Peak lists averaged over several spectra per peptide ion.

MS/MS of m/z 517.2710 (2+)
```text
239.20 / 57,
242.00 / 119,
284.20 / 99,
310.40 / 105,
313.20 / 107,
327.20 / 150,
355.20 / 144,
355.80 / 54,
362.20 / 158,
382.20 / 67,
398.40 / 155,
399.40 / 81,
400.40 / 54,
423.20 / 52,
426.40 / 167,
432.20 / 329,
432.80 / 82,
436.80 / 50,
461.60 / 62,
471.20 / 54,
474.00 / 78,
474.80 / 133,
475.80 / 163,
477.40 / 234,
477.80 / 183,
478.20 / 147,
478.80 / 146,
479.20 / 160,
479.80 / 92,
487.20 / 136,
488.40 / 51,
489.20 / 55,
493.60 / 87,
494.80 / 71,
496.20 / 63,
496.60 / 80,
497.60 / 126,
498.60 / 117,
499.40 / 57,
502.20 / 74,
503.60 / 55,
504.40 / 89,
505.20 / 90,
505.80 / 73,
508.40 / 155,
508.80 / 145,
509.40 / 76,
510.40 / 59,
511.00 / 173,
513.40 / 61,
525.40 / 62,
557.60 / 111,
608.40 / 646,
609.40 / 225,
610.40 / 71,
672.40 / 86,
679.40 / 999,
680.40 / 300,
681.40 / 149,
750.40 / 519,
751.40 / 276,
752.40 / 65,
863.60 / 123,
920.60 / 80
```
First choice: LGLAAMDSAGK
Chance of being right: 99%
Lower-ranked matches: none close
PTMs: none
Formula: C43H76N12O15S
Monoisotopic mass: 1032.5274 Da
Share of listed intensity explained: 52%
Residues the ladder does not order: S8-K11
Annotated peaks: 362.20 = y4, 477.40 = y5, 239.20 = y5 2+, 608.40 = y6, 679.40 = y7, 750.40 = y8, 863.60 = y9, 432.20 = y9 2+, 920.60 = y10, 284.20 = b3, 355.20 = b4, 426.40 = b5, 672.40 = b7, 398.40 = a5, 508.40 = parent-H2O 2+, 609.40 = y6 M+1, 680.40 = y7 M+1, 751.40 = y8 M+1

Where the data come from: The origin of the sample is Danio rerio. The data were collected using CID fragmentation. Fragments were measured at unit resolution, so match them within 0.5 m/z.